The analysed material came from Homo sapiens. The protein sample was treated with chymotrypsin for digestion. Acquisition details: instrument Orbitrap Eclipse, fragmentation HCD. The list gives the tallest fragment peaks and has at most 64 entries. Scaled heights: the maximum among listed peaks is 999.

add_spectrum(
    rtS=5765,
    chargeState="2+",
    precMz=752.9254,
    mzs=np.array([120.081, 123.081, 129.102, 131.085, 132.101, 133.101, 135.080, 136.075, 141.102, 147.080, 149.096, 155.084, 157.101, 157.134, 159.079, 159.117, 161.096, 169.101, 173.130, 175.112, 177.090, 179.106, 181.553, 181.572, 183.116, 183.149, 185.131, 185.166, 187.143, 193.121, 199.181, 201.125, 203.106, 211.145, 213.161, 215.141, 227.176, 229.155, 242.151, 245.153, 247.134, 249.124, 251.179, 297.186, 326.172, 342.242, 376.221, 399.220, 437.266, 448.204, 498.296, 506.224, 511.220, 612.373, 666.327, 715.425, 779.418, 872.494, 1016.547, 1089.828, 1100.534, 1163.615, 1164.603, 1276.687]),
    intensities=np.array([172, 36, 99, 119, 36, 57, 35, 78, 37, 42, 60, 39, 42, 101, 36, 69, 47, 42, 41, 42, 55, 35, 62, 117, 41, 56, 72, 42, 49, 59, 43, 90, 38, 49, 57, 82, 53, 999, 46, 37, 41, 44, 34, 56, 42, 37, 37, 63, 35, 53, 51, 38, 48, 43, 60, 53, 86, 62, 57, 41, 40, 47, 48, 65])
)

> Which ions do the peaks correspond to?
132.101  y1
229.155  y2
342.242  y3
185.131  b2
399.220  b4
498.296  b5
872.494  b8
1016.547  b10
1163.615  b11
1276.687  b12
211.145  y2-18
157.134  a2
120.081  imm F

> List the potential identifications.
AIVDVKM(+15.99)VSGFIPL (99%)

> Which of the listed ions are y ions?
y1, y2 and y3.

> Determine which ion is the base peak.
m/z 229.155 is y2: the last 2 residues (PL), charge 1+.